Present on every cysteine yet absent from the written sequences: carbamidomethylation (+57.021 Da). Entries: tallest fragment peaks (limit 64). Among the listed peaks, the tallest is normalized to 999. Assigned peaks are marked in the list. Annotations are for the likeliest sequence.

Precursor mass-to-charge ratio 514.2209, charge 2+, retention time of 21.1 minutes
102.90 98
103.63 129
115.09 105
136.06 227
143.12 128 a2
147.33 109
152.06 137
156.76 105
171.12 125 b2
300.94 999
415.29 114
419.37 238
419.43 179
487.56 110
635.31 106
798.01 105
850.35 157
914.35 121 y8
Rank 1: IGSEM(ox)GM(ox)DR
Conf.: 90%
Alternatives: n/a
Mods: oxidation on M5 and oxidation on M7 | Formula: C38H66N12O17S2 | Mass error: +15.8 ppm | Matched intensity: 11% | Taxon: Brochothrix thermosphacta | Order not fixed by the main ion series: S3-R9

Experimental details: Proteins were subjected to digestion with trypsin. The measurements used Q Exactive HF-X as the mass spectrometer and HCD for fragmentation.